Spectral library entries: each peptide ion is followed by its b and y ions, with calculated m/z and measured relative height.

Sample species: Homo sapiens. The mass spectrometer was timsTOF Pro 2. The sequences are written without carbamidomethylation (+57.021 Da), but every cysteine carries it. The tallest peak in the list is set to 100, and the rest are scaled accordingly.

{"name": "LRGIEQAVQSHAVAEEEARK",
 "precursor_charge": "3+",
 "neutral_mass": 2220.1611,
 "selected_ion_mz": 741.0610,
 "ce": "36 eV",
 "Mz": [730.902, 610.331, 645.849, 695.383, 541.801, 1139.580, 995.563, 677.839, 832.416, 867.505, 761.379, 569.341, 1002.521, 384.722],
 "I": [100, 82, 59, 57, 55, 50, 49, 45, 45, 45, 42, 37, 29, 13],
 "annotation": ["b14^2+", "b11^2+", "b12^2+", "b13^2+", "b10^2+", "y10", "b9", "y12^2+", "y7", "b8", "y6", "b5", "y9", "b7^2+"]}

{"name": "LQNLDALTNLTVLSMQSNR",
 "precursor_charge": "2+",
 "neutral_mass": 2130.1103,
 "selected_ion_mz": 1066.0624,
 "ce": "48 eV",
 "Mz": [722.325, 1096.600, 376.194, 835.409, 242.150, 768.425, 584.304, 635.293, 1363.700, 655.341, 356.193, 1197.647, 469.277, 1035.525, 1409.800, 1296.716, 1262.652, 1148.609, 1476.784, 1496.832, 1662.848, 934.477, 504.252],
 "I": [100, 86, 74, 72, 71, 59, 55, 53, 53, 47, 47, 47, 42, 38, 35, 33, 30, 27, 26, 23, 23, 21, 5],
 "annotation": ["y6", "b10", "y3", "y7", "b2", "b7", "b5", "y5", "y12", "b6", "b3", "b11", "b4", "y9", "b13", "b12", "y11", "y10", "y13", "b14", "y15", "y8", "y4"]}

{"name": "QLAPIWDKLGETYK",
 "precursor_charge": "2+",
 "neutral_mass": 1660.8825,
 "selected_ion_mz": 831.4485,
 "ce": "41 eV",
 "Mz": [1349.710, 313.187, 824.430, 597.288, 838.467, 710.372, 953.494, 1139.573, 1251.673, 1420.747],
 "I": [100, 63, 58, 51, 50, 48, 43, 41, 34, 33],
 "annotation": ["y11", "b3", "b7", "y5", "y7", "y6", "y8", "y9", "b11", "y12"]}

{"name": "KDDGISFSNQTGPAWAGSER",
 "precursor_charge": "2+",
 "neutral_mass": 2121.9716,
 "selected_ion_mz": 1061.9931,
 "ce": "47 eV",
 "Mz": [1031.490, 359.156, 930.443, 763.362, 705.331, 1507.692],
 "I": [100, 87, 76, 67, 59, 58],
 "annotation": ["y10", "b3", "y9", "b7", "y6", "y14"]}

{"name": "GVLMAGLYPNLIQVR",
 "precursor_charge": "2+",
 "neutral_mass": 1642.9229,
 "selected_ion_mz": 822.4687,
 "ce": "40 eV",
 "Mz": [805.428, 628.414, 839.510, 402.246, 274.187, 401.222, 270.181, 472.259, 1115.657, 515.330, 1172.679, 902.480, 742.457, 529.280, 1002.573, 1374.756, 642.364, 1243.716, 1469.818],
 "I": [100, 67, 55, 54, 53, 52, 52, 49, 43, 41, 39, 36, 32, 32, 30, 29, 29, 25, 18],
 "annotation": ["b8", "y5", "y7", "y3", "y2", "b4", "b3", "b5", "y9", "y4", "y10", "b9", "y6", "b6", "y8", "y12", "b7", "y11", "b14"]}